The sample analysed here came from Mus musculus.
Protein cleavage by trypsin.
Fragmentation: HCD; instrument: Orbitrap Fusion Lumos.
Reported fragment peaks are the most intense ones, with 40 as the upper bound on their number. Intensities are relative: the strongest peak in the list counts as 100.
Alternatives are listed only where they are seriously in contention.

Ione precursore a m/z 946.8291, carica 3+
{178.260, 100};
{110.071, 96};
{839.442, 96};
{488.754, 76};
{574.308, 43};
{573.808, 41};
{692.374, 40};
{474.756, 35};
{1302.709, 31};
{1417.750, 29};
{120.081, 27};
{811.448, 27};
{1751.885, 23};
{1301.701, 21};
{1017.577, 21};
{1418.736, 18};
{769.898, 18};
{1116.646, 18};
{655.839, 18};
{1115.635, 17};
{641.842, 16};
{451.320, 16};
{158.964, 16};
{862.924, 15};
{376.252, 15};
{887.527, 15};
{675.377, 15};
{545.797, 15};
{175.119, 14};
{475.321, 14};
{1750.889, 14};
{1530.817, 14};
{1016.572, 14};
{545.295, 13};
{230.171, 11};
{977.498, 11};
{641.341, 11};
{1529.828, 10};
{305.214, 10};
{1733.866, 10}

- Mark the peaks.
  110.071 is immonium H; 120.081 is immonium F; 175.119 is y1+; 305.214 is whole tag; 376.252 is b1+; 475.321 is b2+; 488.754 is b6++; 545.295 is b7++; 545.797 is b7++ M+1; 573.808 is b8++; 574.308 is b8++ M+1; 675.377 is y6+; 692.374 is b4+; 811.448 is a5+; 839.442 is b5+; 887.527 is y8+; 1016.572 is y9+; 1115.635 is y10+; 1116.646 is y10+ M+1; 1301.701 is y12+; 1302.709 is y12+ M+1; 1529.828 is y14+

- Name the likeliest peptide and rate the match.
  [TMTpro]-AVC[Carbamidomethyl]GFHLGYLDGEVELVNSVVTR
P(correct): 99%
Alternative assignments: n/a

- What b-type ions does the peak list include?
  b1, b2, b4, b5, b6, b7 and b8.

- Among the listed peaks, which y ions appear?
  y1, y6, y8, y9, y10, y12 and y14.

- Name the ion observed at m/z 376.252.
  At m/z 376.252: b1+, corresponding to the first residue (A), charge 1+.

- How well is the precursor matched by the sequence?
  By calculation the m/z is 946.8308, which means an error of -1.8 ppm.